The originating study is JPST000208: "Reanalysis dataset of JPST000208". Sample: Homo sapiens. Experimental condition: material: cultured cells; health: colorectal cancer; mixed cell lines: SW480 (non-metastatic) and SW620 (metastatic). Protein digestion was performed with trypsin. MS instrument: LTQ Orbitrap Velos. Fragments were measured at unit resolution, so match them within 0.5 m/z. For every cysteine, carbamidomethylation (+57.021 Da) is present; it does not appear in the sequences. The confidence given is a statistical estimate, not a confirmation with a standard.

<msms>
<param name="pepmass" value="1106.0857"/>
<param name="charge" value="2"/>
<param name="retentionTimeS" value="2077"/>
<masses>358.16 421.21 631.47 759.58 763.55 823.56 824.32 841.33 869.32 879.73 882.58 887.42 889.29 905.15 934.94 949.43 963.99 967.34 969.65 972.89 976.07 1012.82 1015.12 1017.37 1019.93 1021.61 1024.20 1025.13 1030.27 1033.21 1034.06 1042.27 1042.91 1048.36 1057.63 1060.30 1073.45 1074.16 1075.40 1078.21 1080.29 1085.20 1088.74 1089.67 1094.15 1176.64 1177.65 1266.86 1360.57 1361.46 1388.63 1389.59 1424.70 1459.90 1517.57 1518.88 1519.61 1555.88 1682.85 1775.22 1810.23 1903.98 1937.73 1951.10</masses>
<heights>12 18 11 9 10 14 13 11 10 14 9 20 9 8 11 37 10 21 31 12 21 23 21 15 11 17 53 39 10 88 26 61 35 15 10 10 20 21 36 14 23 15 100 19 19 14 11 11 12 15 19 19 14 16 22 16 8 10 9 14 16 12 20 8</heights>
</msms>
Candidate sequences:
* GNKTETRFNQLVEQYKQK (prob. 98%)
Calculated monoisotopic mass: 2210.1444 Da; Precursor error: +5.6 ppm; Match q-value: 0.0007; From protein: RNA-binding protein 28 (RBM28, Q9NW13); Residues: 723-740; Taxon: Homo sapiens
Marked peaks: [(823.56, "y6"), (1424.70, "y11"), (631.47, "b6"), (1048.36, "b9"), (1176.64, "b10"), (1388.63, "b12"), (1517.57, "b13"), (905.15, "b15++"), (1033.21, "b17++"), (1024.20, "b17-H2O++"), (759.58, "b13++ or a7"), (1177.65, "b10 iso1"), (1389.59, "b12 iso1")]